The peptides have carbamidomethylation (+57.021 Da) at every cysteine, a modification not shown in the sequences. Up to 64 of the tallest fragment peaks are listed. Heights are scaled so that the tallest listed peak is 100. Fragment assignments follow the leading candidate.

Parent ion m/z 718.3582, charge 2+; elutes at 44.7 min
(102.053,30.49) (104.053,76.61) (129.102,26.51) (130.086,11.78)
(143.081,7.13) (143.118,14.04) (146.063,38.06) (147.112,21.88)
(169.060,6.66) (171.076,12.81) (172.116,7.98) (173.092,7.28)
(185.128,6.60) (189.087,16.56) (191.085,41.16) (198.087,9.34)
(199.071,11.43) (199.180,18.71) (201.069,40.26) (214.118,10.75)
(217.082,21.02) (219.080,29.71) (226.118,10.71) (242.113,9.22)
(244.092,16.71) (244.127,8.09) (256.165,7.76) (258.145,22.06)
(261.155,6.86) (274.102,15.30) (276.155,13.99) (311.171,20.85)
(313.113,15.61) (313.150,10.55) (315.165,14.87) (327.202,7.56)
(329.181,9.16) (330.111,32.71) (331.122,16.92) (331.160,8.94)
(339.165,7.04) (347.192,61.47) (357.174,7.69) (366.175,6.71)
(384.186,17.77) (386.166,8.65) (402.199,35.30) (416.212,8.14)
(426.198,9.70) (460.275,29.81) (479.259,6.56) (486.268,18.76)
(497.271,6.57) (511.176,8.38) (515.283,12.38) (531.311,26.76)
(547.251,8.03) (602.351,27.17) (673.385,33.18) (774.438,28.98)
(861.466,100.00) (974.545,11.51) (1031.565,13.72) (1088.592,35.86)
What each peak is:
- 861.466: y9
- 104.053: Imm-M
- 347.192: y3
- 191.085: a2
- 201.069: b2-H2O
- 1088.592: y12
- 673.385: y7
- 330.111: b3-H2O
- 102.053: Imm-E
- 460.275: y4
- 219.080: b2
- 774.438: y8
- 602.351: y6
- 531.311: y5
- 129.102: y1-H2O
- 258.145: y2-H2O
- 147.112: y1
- 217.082: int. SE
- 331.122: int. SEGG
- 244.092: int. EGG
- 189.087: int. ST
- 274.102: int. SEG
- 315.165: int. GGIS
- 276.155: y2
- 1031.565: y11
- 171.076: int. ST-H2O
- 130.086: y1-NH3
- 974.545: y10
- 199.071: int. SE-H2O
- 214.118: int. AAA
- 226.118: int. TAA-H2O
- 329.181: y3-H2O
- 331.160: int. STAA
- 244.127: int. TAA
- 256.165: int. AAI
- 357.174: int. EGGI
- 327.202: int. AAAI
- 173.092: int. TA
- 143.081: int. AA
- 185.128: int. AI
Possible identities:
#1 MSEGGISTAAAIAEK (confidence 0.99)
Molecular formula: C59H102N16O23S
Cleavages seen: 13 of 14
Protein match: Ion-translocating oxidoreductase complex subunit D (rnfD, A0AA87NS47)
Observed mass: 1434.702 Da
Order not fixed by the main ion series: M1-S2

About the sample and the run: Recorded for this sample: material: cell pellet. The peptides come from proteins digested with trypsin. Instrument = Q Exactive.